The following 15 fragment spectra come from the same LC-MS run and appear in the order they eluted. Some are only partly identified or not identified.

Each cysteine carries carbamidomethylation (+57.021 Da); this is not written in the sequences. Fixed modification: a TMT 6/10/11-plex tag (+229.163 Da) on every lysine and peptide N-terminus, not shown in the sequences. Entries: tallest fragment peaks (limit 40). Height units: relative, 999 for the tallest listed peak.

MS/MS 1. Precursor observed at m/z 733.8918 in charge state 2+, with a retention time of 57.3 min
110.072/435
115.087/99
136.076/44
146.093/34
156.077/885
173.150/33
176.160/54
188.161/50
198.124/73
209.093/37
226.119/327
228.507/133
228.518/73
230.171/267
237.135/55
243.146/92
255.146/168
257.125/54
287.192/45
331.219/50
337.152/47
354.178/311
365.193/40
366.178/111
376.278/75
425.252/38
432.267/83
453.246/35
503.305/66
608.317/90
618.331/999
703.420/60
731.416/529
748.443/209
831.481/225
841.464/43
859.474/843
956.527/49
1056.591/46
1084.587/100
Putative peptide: TTADLQPQQVH
Estimated confidence: near certain, 99%
Matched intensity: 85%
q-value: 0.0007
Peaks accounted for: 156.077 is y(1); 255.146 is y(2); 608.317 is y(5); 331.219 is b(1); 432.267 is b(2); 503.305 is b(3); 618.331 is b(4); 731.416 is b(5); 859.474 is b(6); 956.527 is b(7); 1084.587 is b(8); 237.135 is y(2)-H2O; 365.193 is y(3)-H2O; 366.178 is y(3)-NH3; 841.464 is b(6)-H2O; 703.420 is a(5); 831.481 is a(6); 1056.591 is a(8); 198.124 is internal QP-CO; 226.119 is internal QP; 257.125 is internal QQ; 354.178 is internal QPQ; 453.246 is internal PQQV; 110.072 is imm. H; 230.171 is intact tag

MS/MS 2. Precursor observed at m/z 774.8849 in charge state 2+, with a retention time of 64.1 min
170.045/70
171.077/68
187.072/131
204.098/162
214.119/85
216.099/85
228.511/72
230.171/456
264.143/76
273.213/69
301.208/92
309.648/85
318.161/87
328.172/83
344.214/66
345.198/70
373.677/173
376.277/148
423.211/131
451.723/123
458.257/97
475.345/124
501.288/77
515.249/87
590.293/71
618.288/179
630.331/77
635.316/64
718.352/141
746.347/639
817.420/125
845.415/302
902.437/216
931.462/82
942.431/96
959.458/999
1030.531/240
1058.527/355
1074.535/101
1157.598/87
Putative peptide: NNCQVGGVVSTNA
Estimated confidence: near certain, 99%
Matched intensity: 71%
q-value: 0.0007
Peaks accounted for: 204.098 is y(2); 344.214 is b(1); 458.257 is b(2); 618.288 is b(3); 746.347 is b(4); 845.415 is b(5); 902.437 is b(6); 959.458 is b(7); 1058.527 is b(8); 1157.598 is b(9); 187.072 is y(2)-NH3; 942.431 is b(7)-NH3; 590.293 is a(3); 718.352 is a(4); 817.420 is a(5); 931.462 is a(7); 1030.531 is a(8); 214.119 is internal VGG; 216.099 is internal TN; 230.171 is intact tag

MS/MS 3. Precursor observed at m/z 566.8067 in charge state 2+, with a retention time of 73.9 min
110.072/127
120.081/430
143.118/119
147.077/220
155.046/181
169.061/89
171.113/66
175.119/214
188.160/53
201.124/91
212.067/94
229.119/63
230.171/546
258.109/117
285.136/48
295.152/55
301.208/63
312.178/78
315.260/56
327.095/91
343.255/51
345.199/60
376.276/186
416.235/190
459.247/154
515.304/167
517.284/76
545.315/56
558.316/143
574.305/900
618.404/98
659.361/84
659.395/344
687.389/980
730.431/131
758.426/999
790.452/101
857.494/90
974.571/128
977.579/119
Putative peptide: ADTGIAVEGA
Estimated confidence: near certain, 99%
Matched intensity: 64%
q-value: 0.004
Peaks accounted for: 147.077 is y(2); 301.208 is b(1); 416.235 is b(2); 517.284 is b(3); 574.305 is b(4); 687.389 is b(5); 758.426 is b(6); 857.494 is b(7); 258.109 is y(3)-H2O; 659.395 is a(5); 730.431 is a(6); 143.118 is internal GI-CO; 171.113 is internal GI; 201.124 is internal VE-CO; 229.119 is internal VE; 230.171 is intact tag

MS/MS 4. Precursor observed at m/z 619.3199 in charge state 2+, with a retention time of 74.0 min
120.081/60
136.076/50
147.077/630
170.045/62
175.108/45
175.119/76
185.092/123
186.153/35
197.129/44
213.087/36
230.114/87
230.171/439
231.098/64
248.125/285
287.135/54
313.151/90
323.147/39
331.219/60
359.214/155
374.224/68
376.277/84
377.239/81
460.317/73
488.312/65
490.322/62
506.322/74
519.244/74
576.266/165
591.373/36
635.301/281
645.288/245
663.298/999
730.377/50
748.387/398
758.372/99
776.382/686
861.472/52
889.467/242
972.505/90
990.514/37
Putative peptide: ECGSILTTQ
Estimated confidence: near certain, 99%
Matched intensity: 80%
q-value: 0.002
Peaks accounted for: 147.077 is y(1); 248.125 is y(2); 359.214 is b(1); 519.244 is b(2); 576.266 is b(3); 663.298 is b(4); 776.382 is b(5); 889.467 is b(6); 990.514 is b(7); 230.114 is y(2)-H2O; 231.098 is y(2)-NH3; 645.288 is b(4)-H2O; 758.372 is b(5)-H2O; 972.505 is b(7)-H2O; 331.219 is a(1); 635.301 is a(4); 748.387 is a(5); 861.472 is a(6); 230.171 is intact tag

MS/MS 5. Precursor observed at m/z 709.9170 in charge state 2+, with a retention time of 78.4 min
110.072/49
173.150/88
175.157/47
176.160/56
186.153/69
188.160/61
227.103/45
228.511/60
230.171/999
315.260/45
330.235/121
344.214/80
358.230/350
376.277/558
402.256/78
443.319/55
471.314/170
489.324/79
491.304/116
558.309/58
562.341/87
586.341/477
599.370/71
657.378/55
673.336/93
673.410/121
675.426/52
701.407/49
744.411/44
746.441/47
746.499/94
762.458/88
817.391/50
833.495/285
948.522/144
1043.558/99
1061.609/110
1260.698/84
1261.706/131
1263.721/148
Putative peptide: QLN[Deamidated]ASLADK
Estimated confidence: near certain, 99%
Matched intensity: 70%
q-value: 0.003
Peaks accounted for: 376.277 is y(1); 491.304 is y(2); 562.341 is y(3); 675.426 is y(4); 762.458 is y(5); 833.495 is y(6); 948.522 is y(7); 1061.609 is y(8); 358.230 is b(1); 471.314 is b(2); 586.341 is b(3); 657.378 is b(4); 744.411 is b(5); 1043.558 is b(8); 330.235 is a(1); 443.319 is a(2); 701.407 is parent-NH3^2+; 230.171 is intact tag

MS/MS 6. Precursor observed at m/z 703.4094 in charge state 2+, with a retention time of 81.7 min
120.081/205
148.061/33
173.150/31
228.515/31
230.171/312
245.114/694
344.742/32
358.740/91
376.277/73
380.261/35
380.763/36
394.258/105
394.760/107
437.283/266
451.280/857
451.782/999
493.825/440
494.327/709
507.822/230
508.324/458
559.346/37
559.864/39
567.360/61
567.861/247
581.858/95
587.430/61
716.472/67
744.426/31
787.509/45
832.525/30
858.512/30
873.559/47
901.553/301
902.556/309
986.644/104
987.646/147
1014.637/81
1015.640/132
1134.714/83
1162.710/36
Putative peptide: KEANLFPE
Estimated confidence: near certain, 99%
Matched intensity: 43%
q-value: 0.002
Peaks accounted for: 148.061 is y(1); 245.114 is y(2); 587.430 is b(1); 716.472 is b(2); 787.509 is b(3); 901.553 is b(4); 451.280 is b(4)^2+; 1014.637 is b(5); 507.822 is b(5)^2+; 873.559 is a(4); 986.644 is a(5); 120.081 is imm. F; 230.171 is intact tag; 902.556 is b(4) iso1

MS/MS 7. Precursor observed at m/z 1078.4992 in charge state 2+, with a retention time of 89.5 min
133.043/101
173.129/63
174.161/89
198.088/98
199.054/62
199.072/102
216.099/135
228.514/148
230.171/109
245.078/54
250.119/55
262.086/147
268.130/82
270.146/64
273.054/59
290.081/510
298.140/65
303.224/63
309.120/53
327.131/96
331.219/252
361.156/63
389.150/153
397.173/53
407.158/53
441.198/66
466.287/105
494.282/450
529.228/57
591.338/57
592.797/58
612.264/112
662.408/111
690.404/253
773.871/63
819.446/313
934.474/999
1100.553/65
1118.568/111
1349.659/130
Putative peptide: TYPVEDPSTENTVCEVS
Estimated confidence: very likely, 90%
Matched intensity: 75%
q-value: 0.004
Peaks accounted for: 331.219 is b(1); 494.282 is b(2); 591.338 is b(3); 690.404 is b(4); 819.446 is b(5); 934.474 is b(6); 1118.568 is b(8); 1100.553 is b(8)-H2O; 303.224 is a(1); 466.287 is a(2); 662.408 is a(4); 198.088 is internal NT-H2O; 216.099 is internal NT; 245.078 is internal ED; 262.086 is internal CE-CO; 290.081 is internal CE; 361.156 is internal TVC; 389.150 is internal VCE; 441.198 is internal PVED; 529.228 is internal PSTEN; 133.043 is imm. C(cam); 230.171 is intact tag

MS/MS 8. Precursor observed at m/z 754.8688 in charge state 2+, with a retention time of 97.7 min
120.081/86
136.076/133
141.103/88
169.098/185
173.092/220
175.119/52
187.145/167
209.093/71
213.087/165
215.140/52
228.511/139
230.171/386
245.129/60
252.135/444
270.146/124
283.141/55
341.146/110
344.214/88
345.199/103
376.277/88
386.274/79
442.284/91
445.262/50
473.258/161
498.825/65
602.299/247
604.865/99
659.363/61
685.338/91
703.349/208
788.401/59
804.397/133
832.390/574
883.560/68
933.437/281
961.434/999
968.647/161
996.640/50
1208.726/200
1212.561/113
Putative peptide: NEETEEPATIF
Estimated confidence: near certain, 99%
Matched intensity: 60%
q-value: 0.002
Peaks accounted for: 344.214 is b(1); 473.258 is b(2); 602.299 is b(3); 703.349 is b(4); 832.390 is b(5); 961.434 is b(6); 685.338 is b(4)-H2O; 1212.561 is b(9)-H2O; 445.262 is a(2); 804.397 is a(5); 933.437 is a(6); 252.135 is internal PAT-H2O; 270.146 is internal PAT; 120.081 is imm. F; 230.171 is intact tag

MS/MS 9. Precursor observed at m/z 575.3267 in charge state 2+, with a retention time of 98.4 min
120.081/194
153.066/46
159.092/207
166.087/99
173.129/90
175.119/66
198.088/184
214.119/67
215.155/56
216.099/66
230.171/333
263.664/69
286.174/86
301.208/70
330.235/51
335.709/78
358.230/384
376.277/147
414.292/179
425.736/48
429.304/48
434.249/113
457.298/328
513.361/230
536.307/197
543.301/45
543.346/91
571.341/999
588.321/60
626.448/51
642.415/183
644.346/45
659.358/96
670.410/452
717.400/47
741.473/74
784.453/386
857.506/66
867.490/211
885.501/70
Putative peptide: QVNVNTVF
Estimated confidence: near certain, 99%
Matched intensity: 67%
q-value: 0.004
Peaks accounted for: 166.087 is y(1); 358.230 is b(1); 457.298 is b(2); 571.341 is b(3); 670.410 is b(4); 784.453 is b(5); 885.501 is b(6); 867.490 is b(6)-H2O; 330.235 is a(1); 429.304 is a(2); 543.346 is a(3); 642.415 is a(4); 857.506 is a(6); 198.088 is internal NT-H2O; 214.119 is internal VN; 216.099 is internal NT; 120.081 is imm. F; 230.171 is intact tag

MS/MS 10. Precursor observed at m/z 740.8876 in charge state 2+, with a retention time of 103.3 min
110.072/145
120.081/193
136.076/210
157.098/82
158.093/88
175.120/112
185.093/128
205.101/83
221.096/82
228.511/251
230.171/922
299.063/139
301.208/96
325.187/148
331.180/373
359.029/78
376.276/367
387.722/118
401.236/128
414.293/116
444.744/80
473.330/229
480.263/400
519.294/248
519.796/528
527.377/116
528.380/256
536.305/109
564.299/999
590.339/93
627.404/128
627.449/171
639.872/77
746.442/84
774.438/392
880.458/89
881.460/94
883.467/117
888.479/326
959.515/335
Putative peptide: GNYPINAVTTMA
Estimated confidence: near certain, 99%
Matched intensity: 43%
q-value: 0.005
Peaks accounted for: 221.096 is y(2); 401.236 is b(2); 564.299 is b(3); 774.438 is b(5); 888.479 is b(6); 959.515 is b(7); 536.305 is a(3); 746.442 is a(5); 325.187 is internal PIN; 136.076 is imm. Y; 230.171 is intact tag

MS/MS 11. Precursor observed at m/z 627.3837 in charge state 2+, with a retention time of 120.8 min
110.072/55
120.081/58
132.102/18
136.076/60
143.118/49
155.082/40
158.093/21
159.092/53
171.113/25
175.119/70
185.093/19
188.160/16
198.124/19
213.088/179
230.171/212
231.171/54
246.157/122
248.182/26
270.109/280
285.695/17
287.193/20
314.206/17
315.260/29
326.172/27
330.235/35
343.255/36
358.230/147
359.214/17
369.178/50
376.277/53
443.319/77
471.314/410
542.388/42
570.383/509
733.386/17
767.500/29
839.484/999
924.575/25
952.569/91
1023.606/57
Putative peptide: GAIVGPDLAVL
Estimated confidence: near certain, 99%
Matched intensity: 83%
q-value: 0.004
Peaks accounted for: 132.102 is y(1); 231.171 is y(2); 287.193 is b(1); 358.230 is b(2); 471.314 is b(3); 570.383 is b(4); 839.484 is b(7); 952.569 is b(8); 1023.606 is b(9); 330.235 is a(2); 443.319 is a(3); 542.388 is a(4); 924.575 is a(8); 143.118 is internal AV-CO; 155.082 is internal GP; 171.113 is internal AV; 185.093 is internal PD-CO; 213.088 is internal PD; 270.109 is internal GPD; 326.172 is internal PDL; 369.178 is internal VGPD; 230.171 is intact tag

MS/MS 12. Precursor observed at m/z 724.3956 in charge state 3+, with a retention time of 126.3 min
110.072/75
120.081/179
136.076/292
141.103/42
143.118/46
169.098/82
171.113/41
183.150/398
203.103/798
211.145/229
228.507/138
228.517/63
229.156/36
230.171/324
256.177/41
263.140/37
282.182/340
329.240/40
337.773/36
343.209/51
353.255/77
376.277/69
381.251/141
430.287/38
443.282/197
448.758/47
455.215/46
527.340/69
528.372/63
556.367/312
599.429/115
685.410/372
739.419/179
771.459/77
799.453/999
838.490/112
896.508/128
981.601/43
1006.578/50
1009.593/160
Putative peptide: VNLENPIPIAVLDSYTPS
Estimated confidence: very likely, 90%
Matched intensity: 76%
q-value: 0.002
Peaks accounted for: 203.103 is y(2); 329.240 is b(1); 443.282 is b(2); 556.367 is b(3); 685.410 is b(4); 799.453 is b(5); 896.508 is b(6); 1009.593 is b(7); 528.372 is a(3); 771.459 is a(5); 981.601 is a(7); 143.118 is internal AV-CO; 171.113 is internal AV; 183.150 is internal PI-CO; 211.145 is internal PI; 282.182 is internal PIA; 381.251 is internal PIAV; 136.076 is imm. Y; 230.171 is intact tag

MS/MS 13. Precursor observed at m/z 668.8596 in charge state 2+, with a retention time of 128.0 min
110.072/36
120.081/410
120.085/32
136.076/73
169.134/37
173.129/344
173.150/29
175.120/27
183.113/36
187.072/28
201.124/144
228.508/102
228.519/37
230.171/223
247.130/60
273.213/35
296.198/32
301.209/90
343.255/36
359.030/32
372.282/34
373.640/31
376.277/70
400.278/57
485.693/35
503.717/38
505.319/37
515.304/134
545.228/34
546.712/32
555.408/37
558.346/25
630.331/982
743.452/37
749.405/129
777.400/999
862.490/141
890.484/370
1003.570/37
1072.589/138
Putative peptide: AVDDFLISLD
Estimated confidence: toss-up, 50%
Also possible: AVDDFLLSLD [toss-up, 50%]
Peaks accounted for for the leading candidate: 247.130 is y(2); 301.209 is b(1); 400.278 is b(2); 515.304 is b(3); 630.331 is b(4); 777.400 is b(5); 890.484 is b(6); 1003.570 is b(7); 1072.589 is b(8)-H2O; 273.213 is a(1); 372.282 is a(2); 749.405 is a(5); 862.490 is a(6); 173.129 is internal IS-CO; 183.113 is internal IS-H2O; 201.124 is internal IS; 120.081 is imm. F; 230.171 is intact tag

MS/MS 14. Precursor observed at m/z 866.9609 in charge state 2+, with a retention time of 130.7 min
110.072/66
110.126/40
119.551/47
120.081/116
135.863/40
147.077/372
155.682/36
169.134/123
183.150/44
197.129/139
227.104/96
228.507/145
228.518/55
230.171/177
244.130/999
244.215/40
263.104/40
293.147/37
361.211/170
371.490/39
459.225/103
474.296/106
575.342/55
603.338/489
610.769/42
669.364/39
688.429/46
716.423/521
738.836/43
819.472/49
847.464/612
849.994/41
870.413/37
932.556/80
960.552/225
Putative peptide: MIEIMLPVFDAPQ
Estimated confidence: near certain, 99%
Matched intensity: 85%
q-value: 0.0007
Peaks accounted for: 147.077 is y(1); 244.130 is y(2); 361.211 is b(1); 474.296 is b(2); 603.338 is b(3); 716.423 is b(4); 847.464 is b(5); 960.552 is b(6); 227.104 is y(2)-NH3; 575.342 is a(3); 688.429 is a(4); 819.472 is a(5); 932.556 is a(6); 169.134 is internal PV-CO; 197.129 is internal PV; 263.104 is internal FD; 459.225 is internal PVFD; 120.081 is imm. F; 230.171 is intact tag

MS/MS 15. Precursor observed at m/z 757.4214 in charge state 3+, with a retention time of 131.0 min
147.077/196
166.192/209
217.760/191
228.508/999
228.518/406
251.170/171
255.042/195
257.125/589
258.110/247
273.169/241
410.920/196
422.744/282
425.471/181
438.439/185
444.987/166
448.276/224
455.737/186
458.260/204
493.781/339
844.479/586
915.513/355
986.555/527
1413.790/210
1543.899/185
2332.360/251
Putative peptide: AFPLADAALTQQILDVVQQ
Estimated confidence: very likely, 90%
Matched intensity: 36%
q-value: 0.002
Peaks accounted for: 147.077 is y(1); 448.276 is b(2); 844.479 is b(6); 915.513 is b(7); 986.555 is b(8); 257.125 is y(2)-H2O; 258.110 is y(2)-NH3

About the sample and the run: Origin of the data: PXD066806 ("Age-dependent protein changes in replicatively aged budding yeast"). Organism of origin: Saccharomyces cerevisiae. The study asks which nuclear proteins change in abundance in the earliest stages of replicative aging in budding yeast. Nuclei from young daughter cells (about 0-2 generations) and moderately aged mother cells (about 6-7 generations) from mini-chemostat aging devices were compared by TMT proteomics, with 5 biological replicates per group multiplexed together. Sample details: strain: BY4743 (diploid); material: isolated nuclei. Proteins were proteolysed with trypsin. Instrument = Q Exactive.